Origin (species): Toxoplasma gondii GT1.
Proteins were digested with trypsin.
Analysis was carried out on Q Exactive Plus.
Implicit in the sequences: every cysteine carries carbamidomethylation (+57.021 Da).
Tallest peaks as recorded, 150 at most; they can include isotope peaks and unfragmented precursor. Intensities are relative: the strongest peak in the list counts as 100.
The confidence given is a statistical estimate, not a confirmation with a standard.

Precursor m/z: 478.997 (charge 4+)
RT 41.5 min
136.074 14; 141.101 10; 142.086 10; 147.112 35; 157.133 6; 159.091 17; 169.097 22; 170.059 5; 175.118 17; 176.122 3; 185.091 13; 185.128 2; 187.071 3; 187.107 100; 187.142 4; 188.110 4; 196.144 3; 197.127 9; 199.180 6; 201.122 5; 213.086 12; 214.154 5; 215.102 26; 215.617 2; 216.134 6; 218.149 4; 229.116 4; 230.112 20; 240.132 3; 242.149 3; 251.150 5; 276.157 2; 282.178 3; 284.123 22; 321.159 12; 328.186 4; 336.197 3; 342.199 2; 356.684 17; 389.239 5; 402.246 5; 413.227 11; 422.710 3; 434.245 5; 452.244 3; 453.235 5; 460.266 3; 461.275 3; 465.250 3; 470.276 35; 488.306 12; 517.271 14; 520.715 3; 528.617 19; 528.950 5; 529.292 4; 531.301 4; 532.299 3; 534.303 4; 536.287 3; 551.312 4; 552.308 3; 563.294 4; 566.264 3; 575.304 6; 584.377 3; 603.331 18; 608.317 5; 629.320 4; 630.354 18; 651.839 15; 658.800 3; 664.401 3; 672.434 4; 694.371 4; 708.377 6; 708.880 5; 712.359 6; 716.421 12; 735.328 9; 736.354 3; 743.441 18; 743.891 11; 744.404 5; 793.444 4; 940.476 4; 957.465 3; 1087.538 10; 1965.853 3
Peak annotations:
  147.11 y1
  218.15 y2
  575.30 y5
  712.36 y6
  356.68 y6++
  413.23 y7++
  940.48 y8
  1087.54 y9
  608.32 y10++
  651.84 y11++
  708.38 y12++
  743.89 y13++
  528.62 y14+++
  215.10 b2
  201.12 y2-NH3
  187.11 a2
  282.18 int. PAI
  284.12 int. DPA
  188.11 a2 isotope
  528.95 y14+++ isotope
  708.88 y12++ isotope
Sequences that fit:
  DVDPAISKFDIHDELAK	99%
PTMs: none | Chemical formula: C85H133N21O29 | Monoisotopic mass: 1911.9578 Da | Matched intensity: 40% | Bond coverage: 13 of 16 | Source protein: C2H2-type domain-containing protein (TGGT1_293630, S7UIR1) | Location: 273-289 | Organism: Toxoplasma gondii | Observed mass: 1911.959 Da
Likely co-fragmented peptide: DVLLDLNR/2 at m/z 479.27, with y1 175.12, b3 328.19, y3 402.25, y4 517.27, y5 630.35, y6 743.44